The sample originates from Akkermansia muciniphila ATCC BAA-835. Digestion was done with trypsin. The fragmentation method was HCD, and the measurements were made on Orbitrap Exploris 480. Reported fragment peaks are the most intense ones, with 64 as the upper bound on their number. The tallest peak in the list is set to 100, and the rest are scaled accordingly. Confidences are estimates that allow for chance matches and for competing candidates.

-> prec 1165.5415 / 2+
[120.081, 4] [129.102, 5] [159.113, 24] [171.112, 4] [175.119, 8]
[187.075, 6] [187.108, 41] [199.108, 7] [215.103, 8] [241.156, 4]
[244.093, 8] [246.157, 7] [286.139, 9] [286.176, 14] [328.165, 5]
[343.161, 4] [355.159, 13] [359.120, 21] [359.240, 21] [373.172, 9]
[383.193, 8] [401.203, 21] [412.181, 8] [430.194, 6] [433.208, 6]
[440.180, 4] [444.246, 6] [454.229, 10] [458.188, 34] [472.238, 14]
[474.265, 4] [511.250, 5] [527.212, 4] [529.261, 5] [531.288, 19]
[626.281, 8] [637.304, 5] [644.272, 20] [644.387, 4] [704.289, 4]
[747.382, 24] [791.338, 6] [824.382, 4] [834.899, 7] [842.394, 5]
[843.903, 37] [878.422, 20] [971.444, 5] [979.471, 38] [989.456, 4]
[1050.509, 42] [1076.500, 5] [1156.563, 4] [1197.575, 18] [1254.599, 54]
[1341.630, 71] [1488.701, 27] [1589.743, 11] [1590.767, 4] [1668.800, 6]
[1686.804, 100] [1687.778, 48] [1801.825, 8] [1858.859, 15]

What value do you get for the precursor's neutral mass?
Applying (m/z − 1.00728) × 2 yields 2329.068 Da.

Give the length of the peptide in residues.
23 amino acid residues.

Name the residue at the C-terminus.
Arginine (R)

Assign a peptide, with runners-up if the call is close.
SVVDAGDPTFSGFATMCLGDIAR (very strong, 99%)

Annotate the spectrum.
120.081 Imm-F
159.113 a2
171.112 int(LG)
175.119 y1
187.108 b2
199.108 int(PT)
215.103 int(VD)
244.093 int(DAG)
246.157 y2
286.139 int(VDA)
286.176 b3
343.161 int(VDAG)
359.120 int(DAGD)
359.240 y3
383.193 b4-H2O
401.203 b4
433.208 int(PTFS)
444.246 a5
454.229 b5-H2O
472.238 b5
474.265 y4
511.250 b6-H2O
529.261 b6
531.288 y5
626.281 b7-H2O
747.382 y7
824.382 b9-H2O
834.899 y16-H2O++
842.394 b9
843.903 y16++
878.422 y8
971.444 b10-H2O
979.471 y9
989.456 b10
1050.509 y10
1076.500 b11
1197.575 y11
1254.599 y12
1341.630 y13
1488.701 y14
1589.743 y15
1668.800 y16-H2O
1686.804 y16
1801.825 y17
1858.859 y18

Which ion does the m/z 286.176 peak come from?
m/z: 286.176 | Ion: b3 | Description: the first 3 residues (SVV), charge 1+